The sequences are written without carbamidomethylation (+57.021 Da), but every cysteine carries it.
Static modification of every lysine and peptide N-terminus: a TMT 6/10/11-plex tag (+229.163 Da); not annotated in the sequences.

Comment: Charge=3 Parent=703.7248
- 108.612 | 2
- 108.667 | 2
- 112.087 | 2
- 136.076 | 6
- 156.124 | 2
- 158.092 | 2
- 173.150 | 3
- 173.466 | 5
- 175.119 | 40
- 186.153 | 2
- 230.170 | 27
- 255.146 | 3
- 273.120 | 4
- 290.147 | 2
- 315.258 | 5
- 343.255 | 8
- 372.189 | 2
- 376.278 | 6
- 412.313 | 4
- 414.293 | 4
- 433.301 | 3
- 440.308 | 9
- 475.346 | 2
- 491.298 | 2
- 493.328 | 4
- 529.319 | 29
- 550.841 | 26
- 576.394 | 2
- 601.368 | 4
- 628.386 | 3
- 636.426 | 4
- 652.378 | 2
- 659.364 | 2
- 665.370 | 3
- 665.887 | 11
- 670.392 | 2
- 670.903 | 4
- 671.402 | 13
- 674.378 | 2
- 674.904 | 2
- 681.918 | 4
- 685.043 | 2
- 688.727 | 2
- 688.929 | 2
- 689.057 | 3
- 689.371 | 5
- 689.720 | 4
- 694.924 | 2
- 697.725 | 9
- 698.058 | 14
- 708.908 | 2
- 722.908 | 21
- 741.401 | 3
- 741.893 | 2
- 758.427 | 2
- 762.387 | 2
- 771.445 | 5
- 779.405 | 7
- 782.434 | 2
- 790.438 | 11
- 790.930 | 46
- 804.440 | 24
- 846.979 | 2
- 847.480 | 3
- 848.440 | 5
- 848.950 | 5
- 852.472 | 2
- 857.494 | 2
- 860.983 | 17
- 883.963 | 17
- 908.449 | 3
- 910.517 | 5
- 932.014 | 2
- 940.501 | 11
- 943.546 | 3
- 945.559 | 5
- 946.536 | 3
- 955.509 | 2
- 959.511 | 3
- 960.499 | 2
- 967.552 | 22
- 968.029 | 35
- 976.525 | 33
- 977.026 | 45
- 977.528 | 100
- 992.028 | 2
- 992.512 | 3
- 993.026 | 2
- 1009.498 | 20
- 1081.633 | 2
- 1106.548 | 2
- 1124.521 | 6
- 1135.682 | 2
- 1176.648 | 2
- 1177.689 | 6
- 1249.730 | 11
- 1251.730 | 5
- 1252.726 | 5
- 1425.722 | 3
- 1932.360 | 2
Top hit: LADVKDTENYLVDR (confidence 0.99)
Chemical formula: C87[13C]8H155N21[15N]2O30
Precursor mass error: +0.3 ppm
Explained intensity: 50%
Bond coverage: 13 of 13
What each peak is:
175.119: y1
290.147: y2
665.370: y5
779.405: y6
908.449: y7
1009.498: y8
1124.521: y9
741.401: y10^2
790.930: y11^2
848.440: y12^2
883.963: y13^2
343.255: b1
414.293: b2
529.319: b3
628.386: b4
493.328: b5^2
550.841: b6^2
601.368: b7^2
665.887: b8^2
722.908: b9^2
804.440: b10^2
860.983: b11^2
910.517: b12^2
968.029: b13^2
158.092: y1-NH3
273.120: y2-NH3
372.189: y3-NH3
762.387: y6-NH3
852.472: b11-NH3^2
959.511: b13-NH3^2
315.258: a1
697.725: parent-H2O^3
112.087: imm(R-NH3)
136.076: imm(Y)
230.170: whole tag
698.058: parent-H2O^3 iso1

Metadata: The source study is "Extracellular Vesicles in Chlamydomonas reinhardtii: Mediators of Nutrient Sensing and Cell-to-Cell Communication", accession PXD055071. This one is from Chlamydomonas reinhardtii. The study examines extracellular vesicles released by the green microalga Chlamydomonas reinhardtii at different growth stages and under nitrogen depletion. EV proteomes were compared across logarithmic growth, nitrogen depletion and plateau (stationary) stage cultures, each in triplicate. Sample details: material: extracellular vesicles from culture medium. For digestion, trypsin was used. Data were collected with HCD fragmentation on Orbitrap Fusion.